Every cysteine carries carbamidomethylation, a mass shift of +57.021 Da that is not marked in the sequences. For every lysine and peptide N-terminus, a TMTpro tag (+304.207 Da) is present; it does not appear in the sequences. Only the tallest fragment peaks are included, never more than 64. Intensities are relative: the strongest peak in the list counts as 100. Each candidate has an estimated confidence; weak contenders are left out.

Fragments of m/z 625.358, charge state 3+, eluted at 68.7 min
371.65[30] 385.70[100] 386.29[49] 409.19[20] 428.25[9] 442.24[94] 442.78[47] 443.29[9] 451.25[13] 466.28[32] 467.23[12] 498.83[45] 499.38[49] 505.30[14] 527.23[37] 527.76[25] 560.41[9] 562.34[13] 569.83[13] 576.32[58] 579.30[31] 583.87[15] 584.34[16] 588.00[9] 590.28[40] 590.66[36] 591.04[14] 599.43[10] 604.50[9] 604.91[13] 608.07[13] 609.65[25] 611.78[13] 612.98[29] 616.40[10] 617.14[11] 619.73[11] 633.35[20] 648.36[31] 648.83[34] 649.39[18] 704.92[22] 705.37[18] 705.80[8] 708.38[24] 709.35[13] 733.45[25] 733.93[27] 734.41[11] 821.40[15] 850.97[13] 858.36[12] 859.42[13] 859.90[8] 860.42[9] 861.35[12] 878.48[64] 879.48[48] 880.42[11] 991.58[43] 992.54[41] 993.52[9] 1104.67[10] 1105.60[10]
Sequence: AEAGHLLGLEIGPHR
Chance of being right: 99%
Mods: only the fixed ones | Molecular formula: C77[13C]7H137N23[15N]2O23 | Calculated monoisotopic mass: 1873.0495 Da | Explained intensity: 49% | Bond coverage: 12 of 14 | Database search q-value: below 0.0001 | Protein match: N-acetylglucosamine-6P-responsive transcriptional repressor NagC, ROK family (KY5_0415, A0A291Q1N2) | Location: 83-97 | Species: Streptomyces formicae
Ion assignments:
| m/z | ion |
|---|---|
| 385.70 | b5++ |
| 442.24 | b6++ |
| 878.48 | y8 |
| 576.32 | b3 |
| 498.83 | b7++ |
| 991.58 | y9 |
| 527.23 | b8++ |
| 648.83 | b10++ |
| 466.28 | y4 |
| 579.30 | y5 |
| 733.45 | b12++ |
| 708.38 | y6 |
| 704.92 | b11++ |
| 409.19 | y3 |
| 633.35 | b4 |
| 584.34 | b9++ |
| 821.40 | y7 |
| 505.30 | b2 |
| 850.97 | b14++ |
| 709.35 | y6 13C |
| 562.34 | y5-NH3 |
| 467.23 | y4 13C |
| 1104.67 | y10 |

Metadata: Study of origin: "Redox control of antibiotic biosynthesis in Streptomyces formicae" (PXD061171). Sample origin: Streptomyces formicae. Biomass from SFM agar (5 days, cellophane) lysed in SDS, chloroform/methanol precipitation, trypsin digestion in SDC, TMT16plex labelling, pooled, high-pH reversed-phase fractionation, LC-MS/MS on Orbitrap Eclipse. Protein cleavage by trypsin. The instrument in this experiment was Orbitrap Eclipse; ions were fragmented by CID. Fragments were measured at unit resolution, so match them within 0.5 m/z.